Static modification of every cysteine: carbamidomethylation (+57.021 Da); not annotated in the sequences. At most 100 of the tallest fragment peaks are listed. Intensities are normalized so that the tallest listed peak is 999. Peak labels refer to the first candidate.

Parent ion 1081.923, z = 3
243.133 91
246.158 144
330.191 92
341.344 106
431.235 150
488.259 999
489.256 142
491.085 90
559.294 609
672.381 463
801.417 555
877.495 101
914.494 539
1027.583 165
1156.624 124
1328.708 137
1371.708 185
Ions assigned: y(2) +AR = 246.16, y(4) +NA = 431.24, y(5) +G = 488.26, y(6) +A = 559.29, y(7) +L = 672.38, y(8) +E = 801.42, y(9) +L = 914.49, y(10) +I = 1027.58, y(13) +TAE = 1328.71, b(11) = 1156.62, internal-LE = 243.13
Candidates:
1. [Carbamyl]-ERVGAGAPVYLAAVLEYLTAEILELAGNAAR: 90%
Chemical formula: C145H235N39O45 | Explained intensity: 85% | Order not fixed by the main ion series: E1-L11, A12-L18, T19-E21, N28-A29, A30-R31

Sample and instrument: In terms of species, the sample is from Homo sapiens. Conditions of this sample: material: cell line; strain: CAOV3. Fragmentation technique: HCD.